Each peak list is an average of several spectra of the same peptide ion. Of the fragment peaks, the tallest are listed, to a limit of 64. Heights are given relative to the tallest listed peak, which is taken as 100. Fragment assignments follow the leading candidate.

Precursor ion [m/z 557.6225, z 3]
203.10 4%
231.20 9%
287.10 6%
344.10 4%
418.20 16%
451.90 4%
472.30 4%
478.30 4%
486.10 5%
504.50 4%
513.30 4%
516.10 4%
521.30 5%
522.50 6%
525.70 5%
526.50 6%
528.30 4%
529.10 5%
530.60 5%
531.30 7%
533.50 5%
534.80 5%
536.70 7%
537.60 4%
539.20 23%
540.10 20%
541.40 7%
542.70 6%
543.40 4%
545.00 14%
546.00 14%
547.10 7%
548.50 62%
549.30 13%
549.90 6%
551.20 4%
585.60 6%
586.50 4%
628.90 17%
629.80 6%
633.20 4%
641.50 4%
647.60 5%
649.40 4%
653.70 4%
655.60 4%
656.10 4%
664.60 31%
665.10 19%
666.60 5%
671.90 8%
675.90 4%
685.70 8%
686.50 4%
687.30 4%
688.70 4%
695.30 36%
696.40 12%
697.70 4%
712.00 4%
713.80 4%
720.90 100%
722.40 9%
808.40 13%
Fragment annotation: a2 at 203.10 | b2 at 231.20 | b3 at 344.10 | y11++ at 628.90 | y12++ at 664.60 | y13++ at 720.90
Peptide call: TEIASAQAVM[+15.9949]HDLLR
Probability correct: 0.99
PTMs: oxidation on M10 | Theoretical neutral mass: 1669.8458 Da | Bonds covered: 3 of 14 | Protein: Meiotically up-regulated gene 166 protein (mug166, O94664) | Residues: 204-218 | Stretches of unproven order: T1-E2, S5-R15

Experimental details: The sample material stems from Schizosaccharomyces pombe. Fragmentation was carried out by CID. MS2 resolution: low (0.5 m/z tolerance).